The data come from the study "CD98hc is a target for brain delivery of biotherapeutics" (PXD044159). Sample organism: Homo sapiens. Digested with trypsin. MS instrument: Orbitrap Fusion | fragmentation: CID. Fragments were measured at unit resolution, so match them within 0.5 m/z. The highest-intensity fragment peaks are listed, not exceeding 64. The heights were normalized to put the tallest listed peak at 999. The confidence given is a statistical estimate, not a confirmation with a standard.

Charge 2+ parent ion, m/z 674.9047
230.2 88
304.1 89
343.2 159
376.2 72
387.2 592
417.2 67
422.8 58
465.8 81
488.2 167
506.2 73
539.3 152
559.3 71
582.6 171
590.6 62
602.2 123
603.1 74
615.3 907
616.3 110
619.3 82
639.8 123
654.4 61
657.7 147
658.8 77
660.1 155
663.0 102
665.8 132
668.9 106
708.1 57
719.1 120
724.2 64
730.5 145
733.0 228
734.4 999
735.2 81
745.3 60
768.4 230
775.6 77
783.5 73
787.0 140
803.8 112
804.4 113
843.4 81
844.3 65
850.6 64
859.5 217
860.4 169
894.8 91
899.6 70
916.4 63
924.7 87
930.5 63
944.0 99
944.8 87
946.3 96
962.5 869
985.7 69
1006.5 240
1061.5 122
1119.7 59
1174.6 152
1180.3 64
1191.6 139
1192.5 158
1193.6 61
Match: [TMT6plex]-LYLDLDVIR (firm, 99%)
PTMs: a TMT 6/10/11-plex tag on the N-terminus
Chemical formula: C60[13C]4H106N13[15N]O17
Monoisotopic mass: 1347.7965 Da
Precursor error: -1.2 ppm
Intensity explained: 50%
Bonds covered: 7 of 8
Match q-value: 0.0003
From protein: Multimerin-2 (MMRN2, Q9H8L6)
Position in protein: 497-505
Protein's organism: Homo sapiens
Neutral mass: 1347.795 Da
Marked peaks: 343.2 = b1+ | 387.2 = y3+ | 488.2 = b2-H2O+ | 506.2 = b2+ | 615.3 = y5+ | 616.3 = y5+ M+1 | 619.3 = b3+ | 665.8 = p-H2O++ | 730.5 = y6+ | 734.4 = b4+ | 735.2 = b4+ M+1 | 843.4 = y7+ | 962.5 = b6+ | 1006.5 = y8+ | 1061.5 = b7+ | 1174.6 = b8+